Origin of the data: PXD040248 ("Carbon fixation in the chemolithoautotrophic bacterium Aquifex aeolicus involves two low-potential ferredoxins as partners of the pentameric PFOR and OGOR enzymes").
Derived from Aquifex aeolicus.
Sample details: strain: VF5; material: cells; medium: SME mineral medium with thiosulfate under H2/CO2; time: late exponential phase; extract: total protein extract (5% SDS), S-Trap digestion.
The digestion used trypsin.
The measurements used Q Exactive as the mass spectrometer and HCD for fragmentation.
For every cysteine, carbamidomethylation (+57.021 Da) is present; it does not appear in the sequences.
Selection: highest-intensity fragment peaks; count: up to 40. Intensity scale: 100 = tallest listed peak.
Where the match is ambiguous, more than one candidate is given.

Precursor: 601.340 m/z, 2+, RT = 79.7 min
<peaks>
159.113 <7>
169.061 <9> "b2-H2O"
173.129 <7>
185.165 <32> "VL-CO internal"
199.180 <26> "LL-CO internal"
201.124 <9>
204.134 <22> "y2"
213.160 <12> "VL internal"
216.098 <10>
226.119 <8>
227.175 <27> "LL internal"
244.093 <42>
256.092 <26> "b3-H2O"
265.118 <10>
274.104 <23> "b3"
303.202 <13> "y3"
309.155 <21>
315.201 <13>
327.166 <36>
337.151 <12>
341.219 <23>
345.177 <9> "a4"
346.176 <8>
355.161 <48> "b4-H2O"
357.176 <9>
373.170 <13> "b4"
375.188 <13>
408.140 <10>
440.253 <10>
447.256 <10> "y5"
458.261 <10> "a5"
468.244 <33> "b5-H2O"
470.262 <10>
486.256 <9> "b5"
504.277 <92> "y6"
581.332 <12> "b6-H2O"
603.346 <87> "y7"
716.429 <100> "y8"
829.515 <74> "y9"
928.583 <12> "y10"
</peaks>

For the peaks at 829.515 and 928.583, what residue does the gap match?
Gap 99.068: valine (V), residue mass 99.068.

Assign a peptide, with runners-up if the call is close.
EGSVLLVGGSVGK 99%

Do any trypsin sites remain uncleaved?
No.

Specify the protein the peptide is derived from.
Bifunctional NAD(P)H-hydrate repair enzyme Nnr (nnr, O67377), residues 234 to 246.

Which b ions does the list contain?
b3, b4 and b5.